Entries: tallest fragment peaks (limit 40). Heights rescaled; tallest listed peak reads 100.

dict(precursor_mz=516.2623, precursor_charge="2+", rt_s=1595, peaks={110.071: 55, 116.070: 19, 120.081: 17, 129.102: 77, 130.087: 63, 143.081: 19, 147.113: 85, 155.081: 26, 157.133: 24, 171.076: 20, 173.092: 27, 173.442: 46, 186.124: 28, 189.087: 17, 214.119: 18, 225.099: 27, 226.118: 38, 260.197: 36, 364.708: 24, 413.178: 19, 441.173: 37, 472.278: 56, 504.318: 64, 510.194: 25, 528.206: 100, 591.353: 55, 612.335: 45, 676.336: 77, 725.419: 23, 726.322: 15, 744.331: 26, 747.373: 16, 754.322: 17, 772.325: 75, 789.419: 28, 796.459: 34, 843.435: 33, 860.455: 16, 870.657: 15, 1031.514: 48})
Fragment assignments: 147.113 [y1 +K]; 260.197 [y2 +L]; 504.318 [y4 +PF]; 591.353 [y5 +S]; 364.708 [y6 2+ +H]; 843.435 [y7 +D]; 189.087 [b2 +ST]; 441.173 [b4 +DH]; 528.206 [b5 +S]; 772.325 [b7 +PF]; 129.102 [y1-H2O]; 130.087 [y1-NH3]; 171.076 [b2-H2O]; 510.194 [b5-H2O]; 754.322 [b7-H2O]; 413.178 [a4]; 744.331 [a7]; 1031.514 [precursor]; 225.099 [internal HS]; 110.071 [imm H]; 120.081 [imm F]
Call: STDHSPFLK 99%
Modified residues: none | Calculated mass: 1030.5084 Da | Explained intensity: 62% | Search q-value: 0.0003 | Stretches of unproven order: S1-T2, P6-F7

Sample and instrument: Sample species: Homo sapiens. No protease digestion was performed before the peptides were measured. Mass spectrometer: Orbitrap Fusion.